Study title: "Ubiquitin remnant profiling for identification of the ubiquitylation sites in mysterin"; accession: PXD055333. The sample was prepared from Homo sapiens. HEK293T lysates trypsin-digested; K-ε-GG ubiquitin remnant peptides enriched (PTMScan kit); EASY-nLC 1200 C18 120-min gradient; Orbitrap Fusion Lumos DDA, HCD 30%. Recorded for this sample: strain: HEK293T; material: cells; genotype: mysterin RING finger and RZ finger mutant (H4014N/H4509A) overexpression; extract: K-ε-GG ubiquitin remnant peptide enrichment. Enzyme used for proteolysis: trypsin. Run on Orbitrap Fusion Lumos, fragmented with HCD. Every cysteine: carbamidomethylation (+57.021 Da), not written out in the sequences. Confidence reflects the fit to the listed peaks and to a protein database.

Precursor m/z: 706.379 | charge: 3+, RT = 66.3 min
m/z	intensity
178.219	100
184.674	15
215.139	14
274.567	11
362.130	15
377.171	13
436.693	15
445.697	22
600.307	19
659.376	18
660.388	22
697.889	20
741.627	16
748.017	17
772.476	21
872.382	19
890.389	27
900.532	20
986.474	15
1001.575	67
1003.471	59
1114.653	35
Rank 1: SRDEETATIITQLK(gg)LER (0.90)
Calculated mass: 2116.1124 Da; Share of listed intensity explained: 58%; Protein: Centrosomal protein of 128 kDa (CEP128, Q6ZU80); Taxon: Homo sapiens
Annotated peaks:
178.219	100	?
184.674	15	?
215.139	14	internal TI
274.567	11	?
362.130	15	?
377.171	13	?
436.693	15	b8-H2O^2
445.697	22	b8^2
600.307	19	b11-H2O^2
659.376	18	y4
660.388	22	?
697.889	20	?
741.627	16	?
748.017	17	?
772.476	21	y5
872.382	19	b8-H2O
890.389	27	b8
900.532	20	y6
986.474	15	?
1001.575	67	y7
1003.471	59	b9
1114.653	35	y8